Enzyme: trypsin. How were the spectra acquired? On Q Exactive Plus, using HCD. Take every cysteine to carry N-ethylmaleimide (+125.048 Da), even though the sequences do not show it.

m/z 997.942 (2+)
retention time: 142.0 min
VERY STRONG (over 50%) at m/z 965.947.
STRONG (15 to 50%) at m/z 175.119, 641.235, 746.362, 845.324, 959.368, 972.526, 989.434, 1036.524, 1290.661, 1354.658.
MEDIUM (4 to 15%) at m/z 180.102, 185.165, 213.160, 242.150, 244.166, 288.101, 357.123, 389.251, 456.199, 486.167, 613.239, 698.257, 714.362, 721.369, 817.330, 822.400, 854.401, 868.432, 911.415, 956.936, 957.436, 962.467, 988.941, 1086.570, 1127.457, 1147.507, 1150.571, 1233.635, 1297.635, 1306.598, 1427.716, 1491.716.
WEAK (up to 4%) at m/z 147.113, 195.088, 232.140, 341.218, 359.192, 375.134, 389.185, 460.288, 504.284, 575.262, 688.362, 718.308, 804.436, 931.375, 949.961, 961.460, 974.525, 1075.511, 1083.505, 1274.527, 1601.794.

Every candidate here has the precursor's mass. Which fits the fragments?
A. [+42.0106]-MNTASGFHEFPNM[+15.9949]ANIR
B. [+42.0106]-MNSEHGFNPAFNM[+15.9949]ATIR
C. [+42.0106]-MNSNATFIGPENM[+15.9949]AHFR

B. Number of matched b and y ions: 4 for A, 21 for B and 5 for C.

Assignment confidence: very high
Fragment matches:
ion	m/z
y1	175.12
int HG	195.09
b2	288.10
b3-18	357.12
b3	375.13
y3	389.25
int HGFN	456.20
y4	460.29
b4-18	486.17
a5	613.24
b5	641.24
b6	698.26
y13-64^2	714.36
y6	721.37
y13^2	746.36
y7-64	804.44
a7	817.33
y15-64^2	822.40
b7	845.32
y15^2	854.40
y7	868.43
y16^2	911.42
a8	931.38
b8	959.37
parent-64^2	965.95
y9-64	972.53
parent-18^2	988.94
parent-17^2	989.43
y9	1036.52
y10-64	1086.57
b10	1127.46
y10	1150.57
y11-64	1233.64
b11	1274.53
y12-64	1290.66
y11	1297.64
y12	1354.66
y13-64	1427.72
y13	1491.72
Apparently also in the isolation window: LM[+15.9949]QWLTENPNYEVDPK (2+), giving y1 147.11, y2 244.17, y3 359.19, b3 389.19, b4 575.26, y8 961.46, y9 1075.51